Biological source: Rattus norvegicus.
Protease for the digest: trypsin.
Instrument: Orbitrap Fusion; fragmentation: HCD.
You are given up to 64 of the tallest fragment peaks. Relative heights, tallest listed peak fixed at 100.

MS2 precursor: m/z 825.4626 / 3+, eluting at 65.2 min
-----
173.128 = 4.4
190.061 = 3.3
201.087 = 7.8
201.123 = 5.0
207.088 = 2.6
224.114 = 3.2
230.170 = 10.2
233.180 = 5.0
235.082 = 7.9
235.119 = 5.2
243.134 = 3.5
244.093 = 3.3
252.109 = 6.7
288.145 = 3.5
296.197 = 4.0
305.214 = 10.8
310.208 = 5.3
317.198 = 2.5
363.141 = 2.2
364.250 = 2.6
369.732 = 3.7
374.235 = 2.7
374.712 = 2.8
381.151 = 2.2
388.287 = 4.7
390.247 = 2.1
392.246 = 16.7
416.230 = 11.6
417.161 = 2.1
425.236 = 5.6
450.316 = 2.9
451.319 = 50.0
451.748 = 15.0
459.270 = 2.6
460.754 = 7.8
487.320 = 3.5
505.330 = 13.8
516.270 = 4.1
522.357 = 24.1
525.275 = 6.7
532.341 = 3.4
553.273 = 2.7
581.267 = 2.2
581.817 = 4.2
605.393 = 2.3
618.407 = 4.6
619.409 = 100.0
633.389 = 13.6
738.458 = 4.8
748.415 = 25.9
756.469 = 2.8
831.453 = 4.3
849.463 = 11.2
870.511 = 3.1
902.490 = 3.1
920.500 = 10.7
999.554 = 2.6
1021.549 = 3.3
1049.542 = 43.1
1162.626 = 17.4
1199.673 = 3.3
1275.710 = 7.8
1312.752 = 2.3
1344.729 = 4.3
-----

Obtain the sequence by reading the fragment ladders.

Precursor: m/z 825.4626; charge: 3+; neutral mass: 2473.366 Da.

Beginning at water plus a proton (19.018), read the y ions from the C-terminus:
y1 451.319: +432.301 = K(+304.21)
y2 522.357: +71.038 = A
y3 619.409: +97.052 = P
y4 756.469: +137.060 = H
y5 870.511: +114.042 = N
y6 999.554: +129.043 = E
y8 1199.673: +200.119 = a gap, perhaps L/I + S, or T + V
y9 1312.752: +113.079 = L/I
Mass difference, last y ion to MH+: 1161.62 = an unresolved gap

Beginning at a proton (1.007), read the b ions from the N-terminus:
b1 392.246: +391.239 = S with the terminal +304.21
b2 505.330: +113.084 = L/I
b3 633.389: +128.059 = Q
b4 748.415: +115.026 = D
b5 849.463: +101.048 = T
b6 920.500: +71.037 = A
b7 1049.542: +129.042 = E
b8 1162.626: +113.084 = L/I
b9 1275.710: +113.084 = L/I

Putting the steps together: [+304.2071]-SLQDTAELL[200.119 Da]ENHPAK[+304.2071]. This is not a full sequence. Mass does not tell L from I, so L stands for either.

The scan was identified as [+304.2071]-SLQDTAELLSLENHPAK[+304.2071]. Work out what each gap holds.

SL weighs 200.116, for the gap of 200.119.
Total: 2473.367 Da calculated, 2473.366 Da from the precursor.

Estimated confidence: confident, 99%
Fragment matches:
| m/z | ion |
|---|---|
| 619.409 | y3 |
| 451.319 | y1 |
| 1049.542 | b7 |
| 748.415 | b4 |
| 522.357 | y2 |
| 1162.626 | b8 |
| 392.246 | b1 |
| 505.330 | b2 |
| 633.389 | b3 |
| 849.463 | b5 |
| 305.214 | whole tag |
| 920.500 | b6 |
| 201.087 | int. AE |
| 1275.710 | b9 |
| 252.109 | int. NH |
| 310.208 | y3^2 |
| 235.119 | int. HP |
| 201.123 | int. LS |
| 738.458 | y4-H2O |
| 173.128 | int. LS-CO |
| 831.453 | b5-H2O |
| 1344.729 | b10-H2O |
| 243.134 | int. EL |
| 487.320 | b2-H2O |
| 1199.673 | y8 |
| 244.093 | int. QD |
| 1021.549 | a7 |
| 224.114 | int. NH-CO |
| 870.511 | y5 |
| 902.490 | b6-H2O |
| 756.469 | y4 |
| 999.554 | y6 |
| 364.250 | a1 |
| 1312.752 | y9 |
| 605.393 | a3 |
| 363.141 | int. ENH-H2O |
| 381.151 | int. ENH |
| 417.161 | int. DTAE |